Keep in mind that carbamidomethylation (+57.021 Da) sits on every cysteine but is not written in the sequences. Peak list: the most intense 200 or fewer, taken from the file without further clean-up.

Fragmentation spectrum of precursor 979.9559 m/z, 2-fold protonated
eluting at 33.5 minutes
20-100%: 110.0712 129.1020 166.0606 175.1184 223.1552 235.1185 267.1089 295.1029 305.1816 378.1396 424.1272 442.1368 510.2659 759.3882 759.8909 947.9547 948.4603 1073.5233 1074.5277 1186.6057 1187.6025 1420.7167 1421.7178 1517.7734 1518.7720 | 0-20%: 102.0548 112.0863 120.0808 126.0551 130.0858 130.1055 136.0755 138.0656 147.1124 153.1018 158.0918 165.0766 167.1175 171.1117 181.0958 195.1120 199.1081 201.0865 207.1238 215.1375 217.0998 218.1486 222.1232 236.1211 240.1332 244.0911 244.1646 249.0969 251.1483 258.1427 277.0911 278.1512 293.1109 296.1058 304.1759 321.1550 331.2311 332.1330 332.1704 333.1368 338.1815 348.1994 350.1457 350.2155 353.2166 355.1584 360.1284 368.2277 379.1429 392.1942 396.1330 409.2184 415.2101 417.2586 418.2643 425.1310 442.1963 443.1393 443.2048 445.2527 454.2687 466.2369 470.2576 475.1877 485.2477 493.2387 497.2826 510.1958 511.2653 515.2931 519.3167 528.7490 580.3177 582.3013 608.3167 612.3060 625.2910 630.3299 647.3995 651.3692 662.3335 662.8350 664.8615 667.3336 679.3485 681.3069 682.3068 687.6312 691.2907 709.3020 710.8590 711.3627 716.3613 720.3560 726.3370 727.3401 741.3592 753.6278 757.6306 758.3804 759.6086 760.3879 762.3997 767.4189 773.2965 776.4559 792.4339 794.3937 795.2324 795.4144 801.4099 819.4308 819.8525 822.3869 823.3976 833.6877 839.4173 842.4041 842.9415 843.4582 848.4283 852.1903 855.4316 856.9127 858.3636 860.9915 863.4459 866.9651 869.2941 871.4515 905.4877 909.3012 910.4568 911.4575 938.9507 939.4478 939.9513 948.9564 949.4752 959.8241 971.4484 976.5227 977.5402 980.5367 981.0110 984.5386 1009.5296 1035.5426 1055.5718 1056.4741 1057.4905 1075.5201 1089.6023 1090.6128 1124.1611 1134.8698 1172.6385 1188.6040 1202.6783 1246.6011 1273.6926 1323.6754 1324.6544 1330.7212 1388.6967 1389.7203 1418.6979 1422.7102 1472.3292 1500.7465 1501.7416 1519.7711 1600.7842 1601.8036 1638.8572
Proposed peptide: [+27.9949]-HEM[+15.9949]PPHIYAITDTAYR (confidence 90%)
PTMs: formylation on the N-terminus and oxidation on M3; Cleavages seen: 15 of 15; Protein: Myosin-9 (Myh9, Q8VDD5); Protein's organism: Mus musculus; Stretches of unproven order: none
Peak annotations: imm E = 102.0548 | imm H = 110.0712 | imm R-NH3 = 112.0863 | imm Y = 136.0755 | a1 = 138.0656 | y1-NH3 = 158.0918 | b1 = 166.0606 | internal PP-CO = 167.1175 | y1 = 175.1184 | internal PP = 195.1120 | internal PH-CO = 207.1238 | internal IT = 215.1375 | internal HI-CO = 223.1552 | internal PH = 235.1185 | internal PH M+1 = 236.1211 | internal HI = 251.1483 | a2 = 267.1089 | b2-H2O = 277.0911 | b2 = 295.1029 | b2 M+1 = 296.1058 | y2-NH3 = 321.1550 | internal PPH = 332.1704 | y2 = 338.1815 | internal PHI = 348.1994 | b3-CH4SO = 378.1396 | b3-CH4SO M+1 = 379.1429 | y3-NH3 = 392.1942 | y3 = 409.2184 | b3-H2O = 424.1272 | b3-H2O M+1 = 425.1310 | b3 = 442.1368 | b3 M+1 = 443.1393 | internal PPHI = 445.2527 | internal HIYA = 485.2477 | y4-NH3 = 493.2387 | y4 = 510.2659 | internal PHIY = 511.2653 | y9-NH3++ = 528.7490 | internal PHIYA = 582.3013 | internal PPHIY = 608.3167 | y5 = 625.2910 | y11++ = 662.3335 | y11++ M+1 = 662.8350 | b6-CH4SO = 709.3020 | y12++ = 710.8590 | y12++ M+1 = 711.3627 | y6 = 726.3370 | y6 M+1 = 727.3401 | y13++ = 759.3882 | y13++ M+1 = 759.8909 | y13++ M+2 = 760.3879 | b6 = 773.2965 | b7-CH4SO = 822.3869 | b7-CH4SO M+1 = 823.3976 | y7 = 839.4173 | y8 = 910.4568 | y8 M+1 = 911.4575 | prec-CH4SO++ = 947.9547 | prec-CH4SO++ M+1 = 948.4603 | prec-CH4SO++ M+2 = 948.9564 | prec-NH3++ = 971.4484 | y9 = 1073.5233 | y9 M+1 = 1074.5277 | y10 = 1186.6057 | y10 M+1 = 1187.6025 | y10 M+2 = 1188.6040 | y11 = 1323.6754 | y12 = 1420.7167 | y12 M+1 = 1421.7178 | y12 M+2 = 1422.7102 | y13-NH3 = 1500.7465 | y13 = 1517.7734 | y13 M+1 = 1518.7720 | y13 M+2 = 1519.7711

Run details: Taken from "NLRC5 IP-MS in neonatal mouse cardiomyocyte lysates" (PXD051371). Sampled organism(s): Mus musculus. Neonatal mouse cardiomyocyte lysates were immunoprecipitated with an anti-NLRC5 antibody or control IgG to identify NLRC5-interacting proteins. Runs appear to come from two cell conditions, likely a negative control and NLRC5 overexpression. Proteolytic enzyme: trypsin. The spectra come from Q Exactive HF, and fragmentation was by HCD.